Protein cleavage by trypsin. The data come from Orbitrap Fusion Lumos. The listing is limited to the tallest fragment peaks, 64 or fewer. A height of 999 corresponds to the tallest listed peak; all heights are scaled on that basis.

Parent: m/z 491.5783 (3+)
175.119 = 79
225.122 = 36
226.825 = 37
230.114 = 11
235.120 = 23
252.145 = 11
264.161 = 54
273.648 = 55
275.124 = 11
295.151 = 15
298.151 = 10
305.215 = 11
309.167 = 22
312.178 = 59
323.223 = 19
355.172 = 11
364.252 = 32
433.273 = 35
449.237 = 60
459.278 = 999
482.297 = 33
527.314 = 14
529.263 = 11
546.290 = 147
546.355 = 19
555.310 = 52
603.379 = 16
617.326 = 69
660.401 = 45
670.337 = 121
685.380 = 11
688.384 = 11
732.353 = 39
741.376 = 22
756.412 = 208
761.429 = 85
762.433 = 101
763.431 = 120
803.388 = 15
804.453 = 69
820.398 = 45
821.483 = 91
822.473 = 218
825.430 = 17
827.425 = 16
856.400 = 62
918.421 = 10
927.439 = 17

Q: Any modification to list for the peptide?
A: Yes. To report: a TMTpro tag on the N-terminus.

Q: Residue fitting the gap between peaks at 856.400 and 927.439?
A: gap=71.039; residue=alanine (A); residue mass=71.037

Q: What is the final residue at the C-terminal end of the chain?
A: The residue is arginine (R).

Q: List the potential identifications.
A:
1) [TMTpro]-SYDADAPHHR: very high

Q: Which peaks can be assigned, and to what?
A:
y1	175.119
y3(2+)	225.122
y4(2+)	273.648
y2-17	295.151
intact tag	305.215
y5(2+)	309.167
y2	312.178
a1	364.252
y3	449.237
a2	527.314
y4-17	529.263
y4	546.290
b2	555.310
y5	617.326
b3	670.337
y6	732.353
b4	741.376
y7	803.388
b5	856.400
y8	918.421
b6	927.439

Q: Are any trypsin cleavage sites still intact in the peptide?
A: No missed sites.

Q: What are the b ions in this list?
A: b2, b3, b4, b5 and b6.

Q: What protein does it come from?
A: Cytochrome c domain-containing protein (Bd1611, Q6MML6), residues 49 to 58.

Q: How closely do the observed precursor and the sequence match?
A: Calc. m/z 491.5782, error +0.1 ppm.